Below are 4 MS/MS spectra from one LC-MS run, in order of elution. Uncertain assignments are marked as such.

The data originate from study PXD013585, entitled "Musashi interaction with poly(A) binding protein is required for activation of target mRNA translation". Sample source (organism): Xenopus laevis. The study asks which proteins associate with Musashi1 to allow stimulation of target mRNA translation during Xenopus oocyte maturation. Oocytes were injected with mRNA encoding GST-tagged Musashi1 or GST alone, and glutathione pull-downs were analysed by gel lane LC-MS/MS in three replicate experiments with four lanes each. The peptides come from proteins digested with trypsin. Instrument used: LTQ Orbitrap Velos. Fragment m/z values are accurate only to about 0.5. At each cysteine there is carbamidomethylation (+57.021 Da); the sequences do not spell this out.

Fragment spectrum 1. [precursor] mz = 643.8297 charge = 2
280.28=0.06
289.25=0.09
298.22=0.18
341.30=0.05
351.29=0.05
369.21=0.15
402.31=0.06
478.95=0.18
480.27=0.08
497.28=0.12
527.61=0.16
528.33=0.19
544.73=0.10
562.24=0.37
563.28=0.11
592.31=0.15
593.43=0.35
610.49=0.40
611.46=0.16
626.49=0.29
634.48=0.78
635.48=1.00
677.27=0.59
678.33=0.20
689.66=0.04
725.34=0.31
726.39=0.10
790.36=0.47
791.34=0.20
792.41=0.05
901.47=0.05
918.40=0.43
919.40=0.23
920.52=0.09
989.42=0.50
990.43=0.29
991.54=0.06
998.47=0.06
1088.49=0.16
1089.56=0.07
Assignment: TPVAQLDCLNR (prob. 99%)
Peaks accounted for: {"289.25": "y_2", "402.31": "y_3", "562.24": "y_4", "677.27": "y_5", "790.36": "y_6", "918.40": "y_7", "989.42": "y_8", "1088.49": "y_9", "544.73": "y_9++", "593.43": "y_10++", "298.22": "b_3", "369.21": "b_4", "497.28": "b_5", "610.49": "b_6", "725.34": "b_7", "998.47": "b_9", "901.47": "y_7-NH3", "280.28": "b_3-H2O", "351.29": "b_4-H2O", "480.27": "b_5-NH3", "592.31": "b_6-H2O", "341.30": "a_4", "634.48": "prec-H2O++", "563.28": "y_4 isotope", "611.46": "b_6 isotope", "678.33": "y_5 isotope", "726.39": "b_7 isotope", "791.34": "y_6 isotope", "919.40": "y_7 isotope", "990.43": "y_8 isotope", "1089.56": "y_9 isotope"}

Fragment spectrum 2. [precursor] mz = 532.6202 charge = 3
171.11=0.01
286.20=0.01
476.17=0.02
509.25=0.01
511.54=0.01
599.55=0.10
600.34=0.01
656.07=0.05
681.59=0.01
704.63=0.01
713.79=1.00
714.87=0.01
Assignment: AVDLPHM(ox)DIEALKK (prob. 60%) or other (prob. 40%)
Peaks accounted for: {"599.55": "y_10++", "656.07": "y_11++", "713.79": "y_12++", "476.17": "y_12+++", "171.11": "b_2"}

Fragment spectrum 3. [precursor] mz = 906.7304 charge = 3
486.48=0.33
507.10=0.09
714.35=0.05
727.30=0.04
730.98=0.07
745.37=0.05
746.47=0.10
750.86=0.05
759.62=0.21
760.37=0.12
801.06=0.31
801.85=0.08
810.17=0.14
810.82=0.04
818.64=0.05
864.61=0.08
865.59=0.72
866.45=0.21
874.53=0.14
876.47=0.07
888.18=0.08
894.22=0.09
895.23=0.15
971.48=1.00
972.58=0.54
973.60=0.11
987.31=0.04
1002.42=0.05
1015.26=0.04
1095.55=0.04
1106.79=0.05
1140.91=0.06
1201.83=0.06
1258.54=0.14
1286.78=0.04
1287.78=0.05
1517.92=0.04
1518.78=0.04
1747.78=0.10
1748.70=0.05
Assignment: M(ox)TEEPLM(ox)CAYCVTEPGAGSDVAGLK (prob. 90%)
Peaks accounted for: {"746.47": "y_8", "874.53": "y_10", "971.48": "y_11", "486.48": "y_11++", "730.98": "y_15++", "1106.79": "y_21++", "507.10": "b_4", "864.61": "b_7", "1095.55": "b_9", "1258.54": "b_10", "759.62": "b_12++", "810.17": "b_13++", "1747.78": "b_14", "987.31": "b_17++", "801.06": "b_13-H2O++", "865.59": "b_14-H2O++", "972.58": "y_11 isotope", "1748.70": "b_14 isotope"}

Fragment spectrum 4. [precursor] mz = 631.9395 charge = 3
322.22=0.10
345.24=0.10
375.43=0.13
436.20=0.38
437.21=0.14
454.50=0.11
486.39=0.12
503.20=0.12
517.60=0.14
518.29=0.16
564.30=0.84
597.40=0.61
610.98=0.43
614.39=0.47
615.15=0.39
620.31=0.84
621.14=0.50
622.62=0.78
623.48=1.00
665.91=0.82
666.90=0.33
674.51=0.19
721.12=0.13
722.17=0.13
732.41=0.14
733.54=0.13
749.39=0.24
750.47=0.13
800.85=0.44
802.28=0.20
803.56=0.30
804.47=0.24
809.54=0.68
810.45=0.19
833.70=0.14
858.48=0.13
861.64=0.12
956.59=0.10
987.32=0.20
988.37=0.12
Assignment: FEGDFDFESANAQFNR (prob. 90%)
Peaks accounted for: {"436.20": "y_3", "564.30": "y_4", "749.39": "y_6", "375.43": "y_6++", "454.50": "y_8++", "809.54": "y_14++", "858.48": "b_7", "987.32": "b_8", "665.91": "b_12++", "803.56": "b_14++", "732.41": "y_6-NH3", "437.21": "y_3 isotope", "750.47": "y_6 isotope", "988.37": "b_8 isotope"}